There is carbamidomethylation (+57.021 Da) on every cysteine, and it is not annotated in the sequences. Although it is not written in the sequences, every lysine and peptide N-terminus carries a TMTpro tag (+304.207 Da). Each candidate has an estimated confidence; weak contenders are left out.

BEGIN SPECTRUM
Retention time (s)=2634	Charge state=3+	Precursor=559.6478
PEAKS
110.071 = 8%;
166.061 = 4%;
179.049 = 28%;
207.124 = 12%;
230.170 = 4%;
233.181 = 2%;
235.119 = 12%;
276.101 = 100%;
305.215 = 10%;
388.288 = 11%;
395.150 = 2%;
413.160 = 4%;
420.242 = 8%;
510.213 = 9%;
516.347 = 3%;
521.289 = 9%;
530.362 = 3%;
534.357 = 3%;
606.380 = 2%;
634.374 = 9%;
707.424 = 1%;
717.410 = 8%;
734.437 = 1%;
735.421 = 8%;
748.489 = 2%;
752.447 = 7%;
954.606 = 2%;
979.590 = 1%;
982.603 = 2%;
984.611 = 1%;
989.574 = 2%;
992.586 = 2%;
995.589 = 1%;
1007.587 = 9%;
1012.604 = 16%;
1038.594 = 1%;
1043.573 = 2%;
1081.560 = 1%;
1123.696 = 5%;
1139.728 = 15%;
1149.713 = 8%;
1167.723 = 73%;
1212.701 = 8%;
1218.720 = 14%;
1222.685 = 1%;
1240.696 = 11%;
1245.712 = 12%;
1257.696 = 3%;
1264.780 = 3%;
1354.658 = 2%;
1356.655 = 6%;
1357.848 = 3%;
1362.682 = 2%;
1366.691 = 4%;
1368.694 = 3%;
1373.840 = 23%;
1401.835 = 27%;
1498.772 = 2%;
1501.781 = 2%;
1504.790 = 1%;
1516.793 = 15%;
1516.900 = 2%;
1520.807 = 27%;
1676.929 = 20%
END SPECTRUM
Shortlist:
1. DTLTKPHPC | near certain
Formula: C61[13C]14H123N15[15N]4O21S; Precursor mass error: +0.2 ppm; Share of listed intensity explained: 68%; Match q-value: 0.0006; Protein's organism: Rattus norvegicus; Specificity: one end was not made by the enzyme
Fragment matches: y1 at 179.049; y2 at 276.101; y3 at 413.160; y4 at 510.213; y8 at 1257.696; b1 at 420.242; b2 at 521.289; b3 at 634.374; b4 at 735.421; b5 at 1167.723; b6 at 1264.780; b7 at 1401.835; y3-H2O at 395.150; b4-H2O at 717.410; b5-H2O at 1149.713; a3 at 606.380; a4 at 707.424; a5 at 1139.728; a7 at 1373.840; parent at 1676.929; internal-PH-CO at 207.124; internal-PH at 235.119; internal-TK-H2O at 516.347; internal-KP at 530.362; internal-TK at 534.357; internal-TLTK at 748.489; imm H at 110.071; tag ion at 305.215

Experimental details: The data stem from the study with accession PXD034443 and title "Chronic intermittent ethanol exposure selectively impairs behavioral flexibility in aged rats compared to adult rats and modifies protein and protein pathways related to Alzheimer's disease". The sample was obtained from Rattus norvegicus. Digest: trypsin. The data come from Q Exactive HF.